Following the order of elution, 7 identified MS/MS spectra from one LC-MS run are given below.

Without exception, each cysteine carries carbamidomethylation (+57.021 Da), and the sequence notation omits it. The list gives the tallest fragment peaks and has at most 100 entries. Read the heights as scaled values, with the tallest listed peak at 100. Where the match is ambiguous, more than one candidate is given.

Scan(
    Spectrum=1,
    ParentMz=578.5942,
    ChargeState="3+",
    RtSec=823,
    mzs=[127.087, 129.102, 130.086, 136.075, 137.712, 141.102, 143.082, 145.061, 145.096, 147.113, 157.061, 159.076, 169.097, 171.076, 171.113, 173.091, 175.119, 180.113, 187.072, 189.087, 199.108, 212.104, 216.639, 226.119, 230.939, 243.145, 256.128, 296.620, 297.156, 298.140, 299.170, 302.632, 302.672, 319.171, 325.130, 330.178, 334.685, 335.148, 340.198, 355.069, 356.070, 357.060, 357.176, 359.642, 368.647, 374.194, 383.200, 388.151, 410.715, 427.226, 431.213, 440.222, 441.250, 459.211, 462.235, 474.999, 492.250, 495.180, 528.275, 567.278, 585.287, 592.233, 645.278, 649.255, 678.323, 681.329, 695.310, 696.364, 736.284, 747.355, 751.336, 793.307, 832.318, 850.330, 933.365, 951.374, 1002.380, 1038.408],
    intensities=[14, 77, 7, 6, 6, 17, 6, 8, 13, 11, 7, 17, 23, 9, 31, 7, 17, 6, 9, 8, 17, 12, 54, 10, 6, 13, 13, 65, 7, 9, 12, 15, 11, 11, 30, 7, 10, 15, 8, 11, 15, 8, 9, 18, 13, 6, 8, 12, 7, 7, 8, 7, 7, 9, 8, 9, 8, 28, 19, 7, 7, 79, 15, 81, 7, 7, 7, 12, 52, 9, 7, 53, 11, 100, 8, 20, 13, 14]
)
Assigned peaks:
- 175.119: y(1) +R
- 335.148: y(2) +C
- 495.180: y(3) +C
- 592.233: y(4) +P
- 296.620: y(4)^2+
- 649.255: y(5) +G
- 325.130: y(5)^2+
- 736.284: y(6) +S
- 368.647: y(6)^2+
- 793.307: y(7) +G
- 850.330: y(8) +G
- 951.374: y(9) +T
- 1038.408: y(10) +S
- 199.108: b(2) +TP
- 441.250: b(4) +NK
- 528.275: b(5) +S
- 696.364: b(7) +PA
- 359.642: y(6)-18^2+
- 388.151: y(7)-18^2+
- 832.318: y(8)-18
- 933.365: y(9)-18
- 256.128: b(5)-17^2+
- 383.200: b(8)-18^2+
- 462.235: b(10)-18^2+
- 171.113: a(2)
- 141.102: internal PA-28
- 145.061: internal GS
- 159.076: internal AS
- 169.097: internal PA
- 171.076: internal ST-18
- 189.087: internal ST
- 212.104: internal PN
- 243.145: internal NK
- 330.178: internal NKS
- 340.198: internal PNK
- 357.176: internal PAST
Matches:
1. TPNKSPASTGGSGPCCR (prob. 99%)
Calculated monoisotopic mass: 1732.7621 Da
Organism: Echinococcus multilocularis

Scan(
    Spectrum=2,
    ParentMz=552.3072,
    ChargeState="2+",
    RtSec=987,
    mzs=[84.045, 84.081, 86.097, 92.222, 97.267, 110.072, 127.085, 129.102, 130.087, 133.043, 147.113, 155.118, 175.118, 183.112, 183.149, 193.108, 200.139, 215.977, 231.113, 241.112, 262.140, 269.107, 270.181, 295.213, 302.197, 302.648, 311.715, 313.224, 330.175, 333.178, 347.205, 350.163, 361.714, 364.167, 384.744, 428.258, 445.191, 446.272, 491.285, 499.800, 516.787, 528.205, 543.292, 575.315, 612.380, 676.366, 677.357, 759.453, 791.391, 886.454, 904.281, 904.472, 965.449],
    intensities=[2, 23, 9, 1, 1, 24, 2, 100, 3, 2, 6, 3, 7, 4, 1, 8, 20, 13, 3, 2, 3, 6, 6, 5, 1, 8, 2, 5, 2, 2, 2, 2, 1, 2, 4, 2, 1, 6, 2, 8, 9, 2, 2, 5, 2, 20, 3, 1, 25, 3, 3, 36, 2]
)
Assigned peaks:
- 175.118: y(1) +R
- 347.205: y(3) +TA
- 446.272: y(4) +V
- 575.315: y(5) +E
- 676.366: y(6) +T
- 791.391: y(7) +D
- 904.472: y(8) +L
- 516.787: y(9)^2+ +K
- 200.139: b(2) +AK
- 313.224: b(3) +L
- 330.175: y(3)-17
- 886.454: y(8)-18
- 183.112: b(2)-17
- 295.213: b(3)-18
- 445.191: internal DTEV
- 84.045: imm E-18
- 84.081: imm K-17
- 86.097: imm L/I
Matches:
1. AKLDTEVTAR (prob. 99%)
Calculated monoisotopic mass: 1102.5982 Da
Organism: Echinococcus multilocularis

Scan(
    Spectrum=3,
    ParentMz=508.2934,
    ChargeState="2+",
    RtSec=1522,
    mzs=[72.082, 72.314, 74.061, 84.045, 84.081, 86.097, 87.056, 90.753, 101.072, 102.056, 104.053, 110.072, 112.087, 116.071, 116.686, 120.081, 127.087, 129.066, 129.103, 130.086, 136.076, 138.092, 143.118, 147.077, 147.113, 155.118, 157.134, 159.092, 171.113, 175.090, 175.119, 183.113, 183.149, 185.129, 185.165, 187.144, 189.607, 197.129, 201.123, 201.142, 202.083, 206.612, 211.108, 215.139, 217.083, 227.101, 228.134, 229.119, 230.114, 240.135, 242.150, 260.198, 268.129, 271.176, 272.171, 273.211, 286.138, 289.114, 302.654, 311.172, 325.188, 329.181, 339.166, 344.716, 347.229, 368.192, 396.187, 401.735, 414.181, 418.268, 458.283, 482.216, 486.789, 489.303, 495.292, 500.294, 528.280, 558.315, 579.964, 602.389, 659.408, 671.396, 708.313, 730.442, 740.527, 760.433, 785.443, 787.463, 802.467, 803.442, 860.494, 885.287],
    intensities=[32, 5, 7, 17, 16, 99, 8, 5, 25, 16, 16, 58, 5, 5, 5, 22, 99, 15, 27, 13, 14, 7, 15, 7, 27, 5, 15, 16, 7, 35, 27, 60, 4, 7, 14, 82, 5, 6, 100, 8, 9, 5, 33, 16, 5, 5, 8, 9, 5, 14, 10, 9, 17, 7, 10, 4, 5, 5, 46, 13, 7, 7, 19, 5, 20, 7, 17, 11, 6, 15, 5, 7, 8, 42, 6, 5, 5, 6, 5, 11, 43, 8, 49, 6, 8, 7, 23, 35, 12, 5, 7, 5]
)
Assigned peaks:
- 147.113: y(1) +K
- 260.198: y(2) +L
- 347.229: y(3) +S
- 418.268: y(4) +A
- 489.303: y(5) +A
- 602.389: y(6) +I
- 659.408: y(7) +G
- 730.442: y(8) +A
- 787.463: y(9) +G
- 229.119: b(2) +EV
- 286.138: b(3) +G
- 129.103: y(1)-18
- 130.086: y(1)-17
- 211.108: b(2)-18
- 268.129: b(3)-18
- 339.166: b(4)-18
- 396.187: b(5)-18
- 102.056: a(1)
- 201.123: a(2)
- 228.134: internal VGA
- 230.114: internal AAS
- 242.150: internal AGI
- 72.082: imm V
- 84.045: imm E-18
- 84.081: imm K-17
- 86.097: imm L/I
Matches:
1. EVGAGIAASLK (prob. 99%)
Calculated monoisotopic mass: 1014.5710 Da
Organism: Echinococcus multilocularis

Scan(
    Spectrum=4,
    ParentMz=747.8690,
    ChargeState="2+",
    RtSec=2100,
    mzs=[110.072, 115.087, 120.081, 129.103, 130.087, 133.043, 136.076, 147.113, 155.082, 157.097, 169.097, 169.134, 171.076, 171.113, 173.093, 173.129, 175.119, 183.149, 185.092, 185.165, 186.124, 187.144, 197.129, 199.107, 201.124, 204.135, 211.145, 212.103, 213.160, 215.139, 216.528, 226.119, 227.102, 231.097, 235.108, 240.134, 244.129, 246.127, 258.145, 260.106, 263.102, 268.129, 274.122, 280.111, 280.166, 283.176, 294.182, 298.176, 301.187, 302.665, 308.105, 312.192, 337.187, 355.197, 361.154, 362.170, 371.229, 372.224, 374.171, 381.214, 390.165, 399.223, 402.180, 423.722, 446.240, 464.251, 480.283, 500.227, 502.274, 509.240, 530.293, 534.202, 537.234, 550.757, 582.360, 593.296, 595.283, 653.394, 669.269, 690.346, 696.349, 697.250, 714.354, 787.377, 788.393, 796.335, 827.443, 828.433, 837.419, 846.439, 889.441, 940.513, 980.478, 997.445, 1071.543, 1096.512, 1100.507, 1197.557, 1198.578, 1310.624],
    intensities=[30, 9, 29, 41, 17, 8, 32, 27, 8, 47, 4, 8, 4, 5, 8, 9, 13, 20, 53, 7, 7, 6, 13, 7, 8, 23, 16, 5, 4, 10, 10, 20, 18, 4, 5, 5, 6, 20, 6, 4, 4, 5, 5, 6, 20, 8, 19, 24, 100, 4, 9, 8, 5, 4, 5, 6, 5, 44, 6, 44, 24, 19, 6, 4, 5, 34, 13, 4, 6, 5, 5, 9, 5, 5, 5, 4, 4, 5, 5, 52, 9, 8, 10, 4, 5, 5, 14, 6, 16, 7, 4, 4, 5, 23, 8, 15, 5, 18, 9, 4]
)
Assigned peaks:
- 147.113: y(1) +K
- 204.135: y(2) +G
- 301.187: y(3) +P
- 464.251: y(4) +Y
- 593.296: y(5) +E
- 690.346: y(6) +P
- 837.419: y(7) +F
- 997.445: y(8) +C
- 1096.512: y(9) +V
- 1197.557: y(10) +T
- 185.092: b(2) +SP
- 298.176: b(3) +L
- 399.223: b(4) +T
- 129.103: y(1)-18
- 130.087: y(1)-17
- 186.124: y(2)-18
- 283.176: y(3)-18
- 446.240: y(4)-18
- 280.166: b(3)-18
- 381.214: b(4)-18
- 480.283: b(5)-18
- 787.377: b(7)-18
- 157.097: a(2)
- 371.229: a(4)
- 155.082: internal PG
- 173.129: internal TV-28
- 183.149: internal PL-28
- 187.144: internal LT-28
- 197.129: internal LT-18
- 199.107: internal PE-28
- 201.124: internal TV
- 211.145: internal PL
- 215.139: internal LT
- 227.102: internal PE
- 260.106: internal VC
- 280.111: internal CF-28
- 294.182: internal PLT-18
- 308.105: internal CF
- 312.192: internal PLT
- 361.154: internal TVC
- 374.171: internal FPE
- 390.165: internal PEY
- 534.202: internal CFPE
- 537.234: internal FPEY
- 120.081: imm F
- 133.043: imm C(cam)
- 136.076: imm Y
Matches:
1. SPLTVCFPEYPGK (prob. 99%)
Calculated monoisotopic mass: 1493.7225 Da

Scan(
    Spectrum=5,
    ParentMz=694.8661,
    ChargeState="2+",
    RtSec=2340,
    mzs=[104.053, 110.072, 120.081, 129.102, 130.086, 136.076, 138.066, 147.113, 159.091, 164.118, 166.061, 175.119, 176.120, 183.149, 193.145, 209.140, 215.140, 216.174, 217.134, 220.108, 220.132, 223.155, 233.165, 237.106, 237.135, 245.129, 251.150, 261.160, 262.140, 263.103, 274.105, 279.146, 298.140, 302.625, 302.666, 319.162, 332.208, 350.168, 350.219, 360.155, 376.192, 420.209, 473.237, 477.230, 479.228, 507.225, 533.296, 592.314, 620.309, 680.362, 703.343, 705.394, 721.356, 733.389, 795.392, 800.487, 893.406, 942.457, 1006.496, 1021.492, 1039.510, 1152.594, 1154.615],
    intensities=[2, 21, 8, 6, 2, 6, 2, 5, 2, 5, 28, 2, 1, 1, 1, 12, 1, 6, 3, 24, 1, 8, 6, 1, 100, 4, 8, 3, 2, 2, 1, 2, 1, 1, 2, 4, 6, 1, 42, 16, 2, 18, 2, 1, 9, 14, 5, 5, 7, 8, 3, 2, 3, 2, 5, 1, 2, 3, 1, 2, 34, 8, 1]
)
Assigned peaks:
- 147.113: y(1) +K
- 262.140: y(2) +D
- 319.162: y(3) +G
- 420.209: y(4) +T
- 533.296: y(5) +I
- 680.362: y(6) +F
- 795.392: y(7) +D
- 942.457: y(8) +F
- 1039.510: y(9) +P
- 1152.594: y(10) +L
- 237.135: b(2) +VH
- 350.219: b(3) +L
- 129.102: y(1)-18
- 130.086: y(1)-17
- 1021.492: y(9)-18
- 332.208: b(3)-18
- 209.140: a(2)
- 215.140: internal IT
- 217.134: internal PF-28
- 223.155: internal HL-28
- 233.165: internal FI-28
- 245.129: internal PF
- 251.150: internal HL
- 261.160: internal FI
- 263.103: internal FD
- 274.105: internal TGD
- 360.155: internal PFD
- 473.237: internal LPFD
- 507.225: internal PFDF
- 620.309: internal PFDFI
- 721.356: internal PFDFIT
- 110.072: imm H
- 120.081: imm F
Matches:
1. VHLPFDFITGDK (prob. 99%)
Calculated monoisotopic mass: 1387.7136 Da
Organism: Echinococcus multilocularis

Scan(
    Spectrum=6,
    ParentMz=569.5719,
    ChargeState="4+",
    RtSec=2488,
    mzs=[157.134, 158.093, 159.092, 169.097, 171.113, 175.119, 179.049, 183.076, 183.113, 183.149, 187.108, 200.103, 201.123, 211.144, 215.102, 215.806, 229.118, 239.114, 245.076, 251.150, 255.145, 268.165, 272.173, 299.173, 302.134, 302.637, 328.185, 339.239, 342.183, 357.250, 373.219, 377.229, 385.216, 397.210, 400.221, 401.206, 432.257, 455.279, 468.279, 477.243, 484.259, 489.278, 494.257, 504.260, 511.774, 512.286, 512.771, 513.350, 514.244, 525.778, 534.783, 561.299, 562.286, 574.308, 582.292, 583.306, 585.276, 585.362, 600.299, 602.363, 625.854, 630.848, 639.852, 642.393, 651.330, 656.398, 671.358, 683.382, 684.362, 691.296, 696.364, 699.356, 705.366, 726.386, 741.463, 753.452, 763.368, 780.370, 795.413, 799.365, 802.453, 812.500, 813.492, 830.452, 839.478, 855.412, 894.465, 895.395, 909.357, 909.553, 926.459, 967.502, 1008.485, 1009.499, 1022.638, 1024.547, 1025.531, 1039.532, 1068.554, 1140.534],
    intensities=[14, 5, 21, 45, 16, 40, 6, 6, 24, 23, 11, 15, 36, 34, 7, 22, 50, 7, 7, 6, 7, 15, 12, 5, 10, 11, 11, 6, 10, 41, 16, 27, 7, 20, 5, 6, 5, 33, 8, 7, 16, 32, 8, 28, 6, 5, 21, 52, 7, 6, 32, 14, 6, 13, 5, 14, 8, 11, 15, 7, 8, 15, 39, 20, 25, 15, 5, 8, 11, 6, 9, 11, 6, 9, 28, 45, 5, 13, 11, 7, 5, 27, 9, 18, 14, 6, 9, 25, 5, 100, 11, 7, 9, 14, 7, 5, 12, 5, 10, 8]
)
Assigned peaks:
- 357.250: y(3) +PLK
- 585.362: y(5) +VE
- 656.398: y(6) +A
- 753.452: y(7) +P
- 377.229: y(7)^2+
- 385.216: b(3) +RLD
- 683.382: b(7)
- 830.452: b(8) +F
- 967.502: b(9) +H
- 484.259: b(9)^2+
- 1068.554: b(10) +T
- 534.783: b(10)^2+
- 583.306: b(11)^2+ +P
- 639.852: b(12)^2+ +L
- 705.366: b(13)^2+ +M
- 339.239: y(3)-18
- 468.279: y(4)-18
- 525.778: b(10)-18^2+
- 574.308: b(11)-18^2+
- 630.848: b(12)-18^2+
- 696.364: b(13)-18^2+
- 802.453: a(8)
- 200.103: internal AGA
- 268.165: internal PAV
- 299.173: internal VAGA
- 328.185: internal LDV
- 342.183: internal PLM
- 397.210: internal PAVE
Matches:
1. RLDVAGAFHTPLMLPAVEPLK (prob. 99%)
Calculated monoisotopic mass: 2274.2558 Da
Organism: Echinococcus multilocularis

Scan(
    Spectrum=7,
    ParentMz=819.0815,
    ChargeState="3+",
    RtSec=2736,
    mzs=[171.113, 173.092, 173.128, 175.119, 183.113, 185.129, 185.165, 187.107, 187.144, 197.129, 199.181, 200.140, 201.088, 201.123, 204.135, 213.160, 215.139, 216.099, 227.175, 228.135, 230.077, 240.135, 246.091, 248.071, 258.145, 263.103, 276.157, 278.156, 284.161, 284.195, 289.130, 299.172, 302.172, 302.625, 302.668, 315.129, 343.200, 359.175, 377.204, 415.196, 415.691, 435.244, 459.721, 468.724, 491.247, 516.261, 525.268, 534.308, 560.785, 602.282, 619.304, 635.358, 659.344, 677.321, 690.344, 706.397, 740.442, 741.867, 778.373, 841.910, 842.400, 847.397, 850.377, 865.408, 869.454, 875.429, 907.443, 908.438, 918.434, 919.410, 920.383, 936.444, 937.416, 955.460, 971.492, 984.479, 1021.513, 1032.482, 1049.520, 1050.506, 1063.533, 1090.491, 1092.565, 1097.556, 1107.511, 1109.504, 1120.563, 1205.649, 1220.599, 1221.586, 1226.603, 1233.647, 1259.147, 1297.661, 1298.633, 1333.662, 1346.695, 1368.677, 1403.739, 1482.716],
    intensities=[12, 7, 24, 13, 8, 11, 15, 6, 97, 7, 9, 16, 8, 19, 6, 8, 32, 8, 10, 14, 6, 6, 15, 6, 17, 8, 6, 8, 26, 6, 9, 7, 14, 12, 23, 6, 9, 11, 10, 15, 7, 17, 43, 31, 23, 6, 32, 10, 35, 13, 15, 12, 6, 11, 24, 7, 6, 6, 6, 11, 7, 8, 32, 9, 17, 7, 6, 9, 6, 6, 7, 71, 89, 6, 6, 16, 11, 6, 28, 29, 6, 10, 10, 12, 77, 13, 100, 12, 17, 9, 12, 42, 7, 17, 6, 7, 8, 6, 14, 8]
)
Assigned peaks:
- 435.244: y(3) +CKK
- 534.308: y(4) +V
- 635.358: y(5) +T
- 706.397: y(6) +A
- 869.454: y(7) +Y
- 984.479: y(8) +D
- 1097.556: y(9) +L
- 1226.603: y(10) +E
- 1297.661: y(11) +A
- 1368.677: y(12) +A
- 1482.716: y(13) +N
- 741.867: y(13)^2+
- 841.910: y(15)^2+ +AE
- 955.460: y(17)^2+ +NI
- 215.139: b(2) +TL
- 302.172: b(3) +S
- 197.129: b(2)-18
- 284.161: b(3)-18
- 187.144: a(2)
- 299.172: internal NIA
- 315.129: internal AEN
- 359.175: internal LMN
Matches:
1. TLSLMNIAENAAELDYATVCKK (prob. 99%)
Calculated monoisotopic mass: 2454.2134 Da
Organism: Echinococcus multilocularis

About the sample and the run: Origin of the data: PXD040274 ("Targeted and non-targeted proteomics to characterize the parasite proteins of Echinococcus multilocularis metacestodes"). Material from Echinococcus multilocularis was analysed. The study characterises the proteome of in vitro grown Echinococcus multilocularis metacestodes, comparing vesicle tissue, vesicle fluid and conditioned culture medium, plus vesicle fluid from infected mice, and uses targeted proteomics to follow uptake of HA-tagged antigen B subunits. Vesicle tissue lysed in 8 M urea, reduced, alkylated, short SDS-PAGE, lane cut into five slices, in-gel trypsin digestion; nanoLC C18 40-min gradient on Q Exactive, data-dependent top-10 label-free acquisition. Recorded for this sample: material: metacestode vesicle tissue; method: nanoLC C18, Q Exactive, data-dependent label-free. Protein digestion was performed with trypsin. Fragmentation type: HCD.